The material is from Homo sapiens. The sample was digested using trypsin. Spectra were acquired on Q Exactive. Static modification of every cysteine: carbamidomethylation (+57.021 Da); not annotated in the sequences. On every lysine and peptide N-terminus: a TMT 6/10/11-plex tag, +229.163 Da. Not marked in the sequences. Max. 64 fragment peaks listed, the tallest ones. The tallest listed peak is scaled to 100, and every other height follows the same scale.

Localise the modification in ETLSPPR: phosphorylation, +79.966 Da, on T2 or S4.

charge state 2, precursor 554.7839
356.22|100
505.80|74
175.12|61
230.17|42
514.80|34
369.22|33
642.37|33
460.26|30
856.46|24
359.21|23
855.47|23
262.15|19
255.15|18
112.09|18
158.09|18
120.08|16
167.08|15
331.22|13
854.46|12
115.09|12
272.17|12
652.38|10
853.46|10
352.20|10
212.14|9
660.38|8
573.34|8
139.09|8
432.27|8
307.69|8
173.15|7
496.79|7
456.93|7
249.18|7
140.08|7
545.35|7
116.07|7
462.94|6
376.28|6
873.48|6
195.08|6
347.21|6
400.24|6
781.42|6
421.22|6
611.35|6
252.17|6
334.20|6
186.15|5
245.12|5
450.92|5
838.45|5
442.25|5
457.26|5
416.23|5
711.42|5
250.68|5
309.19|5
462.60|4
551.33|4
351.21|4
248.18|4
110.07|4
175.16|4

The site is S4: ETLS(ph)PPR. b2+ at 460.26 and b3+ at 573.34 can be explained by S4 but not by T2.

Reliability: firm
Ion assignments:
175.12 → y1+ +R
272.17 → y2+ +P
369.22 → y3+ +P
359.21 → b1+ +E
460.26 → b2+ +T
573.34 → b3+ +L
158.09 → y1-NH3+
255.15 → y2-NH3+
351.21 → y3-H2O+
352.20 → y3-NH3+
551.33 → y5-H3PO4+
652.38 → y6-H3PO4+
442.25 → b2-H2O+
642.37 → b4-H3PO4+
331.22 → a1+
432.27 → a2+
545.35 → a3+
505.80 → prec-H3PO4++
112.09 → immonium R-NH3
230.17 → whole tag